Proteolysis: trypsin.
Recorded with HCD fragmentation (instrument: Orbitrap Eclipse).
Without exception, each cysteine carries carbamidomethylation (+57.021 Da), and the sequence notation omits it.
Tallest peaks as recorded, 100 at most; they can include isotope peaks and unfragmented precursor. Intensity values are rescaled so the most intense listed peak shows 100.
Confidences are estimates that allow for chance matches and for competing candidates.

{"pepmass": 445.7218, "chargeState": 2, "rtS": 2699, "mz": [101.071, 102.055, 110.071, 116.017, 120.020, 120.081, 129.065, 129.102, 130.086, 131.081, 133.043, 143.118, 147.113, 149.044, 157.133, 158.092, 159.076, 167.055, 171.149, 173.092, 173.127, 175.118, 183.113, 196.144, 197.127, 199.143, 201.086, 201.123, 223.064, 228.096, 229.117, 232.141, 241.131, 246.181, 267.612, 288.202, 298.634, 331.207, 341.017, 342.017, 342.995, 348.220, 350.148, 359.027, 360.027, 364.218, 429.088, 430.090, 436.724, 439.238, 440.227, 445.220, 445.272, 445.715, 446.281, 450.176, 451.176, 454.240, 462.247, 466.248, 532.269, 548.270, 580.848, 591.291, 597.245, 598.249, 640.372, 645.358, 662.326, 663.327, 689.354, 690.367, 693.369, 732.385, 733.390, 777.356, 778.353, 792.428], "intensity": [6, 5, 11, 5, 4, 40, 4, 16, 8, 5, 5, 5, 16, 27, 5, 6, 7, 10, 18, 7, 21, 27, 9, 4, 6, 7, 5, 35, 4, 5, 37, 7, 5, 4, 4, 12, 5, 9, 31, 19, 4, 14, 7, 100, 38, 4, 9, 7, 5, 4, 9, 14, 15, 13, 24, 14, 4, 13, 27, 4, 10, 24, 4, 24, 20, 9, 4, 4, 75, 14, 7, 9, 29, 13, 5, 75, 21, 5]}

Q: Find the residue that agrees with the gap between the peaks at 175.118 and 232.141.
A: Gap: 57.023 | Match: glycine (G) | Residue mass: 57.021

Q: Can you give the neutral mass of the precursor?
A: Computed: 889.429 Da. Method: (m/z − 1.00728) × 2.

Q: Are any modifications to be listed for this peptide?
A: No, none to report.

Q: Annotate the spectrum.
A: immonium E (102.055) | y1-NH3 (158.092) | y1 (175.118) | a2 (201.123) | b2 (229.117) | y2 (232.141) | y3 (331.207) | y4 (462.247) | y5 (591.291) | y6 (662.326) | y6 13C (663.327) | y7 (777.356) | y7 13C (778.353)

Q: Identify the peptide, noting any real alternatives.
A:
1) IDAEMVGR (prob. 0.99)

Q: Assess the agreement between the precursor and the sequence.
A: The theoretical m/z is 445.7237, which gives an error of -4.2 ppm.

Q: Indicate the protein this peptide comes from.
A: Uridine 5'-monophosphate synthase (Umps, G3GSP0), residues 189 to 196.